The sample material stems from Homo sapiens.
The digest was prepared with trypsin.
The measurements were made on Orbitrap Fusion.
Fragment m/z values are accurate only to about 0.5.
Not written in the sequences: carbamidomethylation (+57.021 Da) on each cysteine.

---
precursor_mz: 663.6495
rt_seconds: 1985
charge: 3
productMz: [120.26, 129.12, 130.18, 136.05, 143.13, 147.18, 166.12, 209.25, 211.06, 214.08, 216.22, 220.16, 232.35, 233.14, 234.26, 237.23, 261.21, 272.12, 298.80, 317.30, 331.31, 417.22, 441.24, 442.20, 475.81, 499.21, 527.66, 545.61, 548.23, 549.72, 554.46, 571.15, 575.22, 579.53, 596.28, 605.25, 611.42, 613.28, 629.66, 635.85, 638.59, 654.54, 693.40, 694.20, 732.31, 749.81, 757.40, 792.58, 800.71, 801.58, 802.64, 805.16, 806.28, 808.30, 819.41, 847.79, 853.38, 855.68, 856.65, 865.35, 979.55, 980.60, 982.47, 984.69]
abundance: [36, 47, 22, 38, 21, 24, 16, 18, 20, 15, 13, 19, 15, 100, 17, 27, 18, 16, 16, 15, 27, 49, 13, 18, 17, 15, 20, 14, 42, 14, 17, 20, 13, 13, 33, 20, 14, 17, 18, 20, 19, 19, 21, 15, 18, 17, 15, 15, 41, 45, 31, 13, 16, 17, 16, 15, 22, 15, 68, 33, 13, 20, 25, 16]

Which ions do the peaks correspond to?
147.18 → y1
417.22 → y4
209.25 → y4 2+
548.23 → y5
331.31 → y6 2+
732.31 → y7
819.41 → y8
979.55 → y9
554.46 → y10 2+
635.85 → y11 2+
693.40 → y12 2+
757.40 → y13 2+
800.71 → y14 2+
261.21 → b2
129.12 → y1-H2O
233.14 → a2
865.35 → y15 2+ or b7-NH3
120.26 → immonium F
136.05 → immonium Y

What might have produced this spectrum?
1) FIQSQDYQCSALMGGRK, 99%

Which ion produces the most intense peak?
What appears at m/z 233.14 is a2, namely the first 2 residues (FI), charge 1+, minus CO.

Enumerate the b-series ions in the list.
b2.

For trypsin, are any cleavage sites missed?
Yes; the enzyme missed 1, after R16.